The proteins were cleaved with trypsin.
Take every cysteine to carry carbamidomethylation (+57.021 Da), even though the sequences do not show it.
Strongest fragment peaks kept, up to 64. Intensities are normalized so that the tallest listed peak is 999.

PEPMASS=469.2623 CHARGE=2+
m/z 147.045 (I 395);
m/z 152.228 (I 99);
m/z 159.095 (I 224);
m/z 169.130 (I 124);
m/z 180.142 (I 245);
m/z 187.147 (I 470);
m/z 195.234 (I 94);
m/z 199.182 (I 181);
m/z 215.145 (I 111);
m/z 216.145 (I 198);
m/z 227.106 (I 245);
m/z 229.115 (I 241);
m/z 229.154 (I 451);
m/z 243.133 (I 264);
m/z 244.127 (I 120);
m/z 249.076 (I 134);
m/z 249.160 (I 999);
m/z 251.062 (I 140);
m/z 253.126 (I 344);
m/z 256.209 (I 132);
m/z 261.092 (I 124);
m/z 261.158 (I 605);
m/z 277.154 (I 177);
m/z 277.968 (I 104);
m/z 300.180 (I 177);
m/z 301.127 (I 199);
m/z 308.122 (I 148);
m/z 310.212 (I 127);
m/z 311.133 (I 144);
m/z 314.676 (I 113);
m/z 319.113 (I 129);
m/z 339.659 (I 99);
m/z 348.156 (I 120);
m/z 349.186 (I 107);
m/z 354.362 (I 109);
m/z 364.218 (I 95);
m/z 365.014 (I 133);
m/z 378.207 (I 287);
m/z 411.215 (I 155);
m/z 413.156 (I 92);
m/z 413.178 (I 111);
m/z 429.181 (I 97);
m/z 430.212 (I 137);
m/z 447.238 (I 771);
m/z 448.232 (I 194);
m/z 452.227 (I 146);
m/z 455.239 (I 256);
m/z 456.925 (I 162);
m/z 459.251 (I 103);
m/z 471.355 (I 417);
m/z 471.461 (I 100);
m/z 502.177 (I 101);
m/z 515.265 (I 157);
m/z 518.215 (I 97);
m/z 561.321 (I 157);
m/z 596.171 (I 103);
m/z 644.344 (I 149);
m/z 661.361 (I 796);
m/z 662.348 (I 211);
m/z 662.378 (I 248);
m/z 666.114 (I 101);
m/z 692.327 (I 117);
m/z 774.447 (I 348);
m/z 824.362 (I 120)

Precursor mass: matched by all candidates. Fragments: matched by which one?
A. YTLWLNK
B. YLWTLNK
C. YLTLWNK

It is C, YLTLWNK. Tally of matched b and y ions: 3 for A, 4 for B and 6 for C.

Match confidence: 0.90
What each peak is:
mz,ion
244.127,y2-NH3
249.160,a2
261.158,y2
277.154,b2
378.207,b3
430.212,y3-NH3
447.238,y3
515.265,int. TLWN
644.344,y5-NH3
661.361,y5
774.447,y6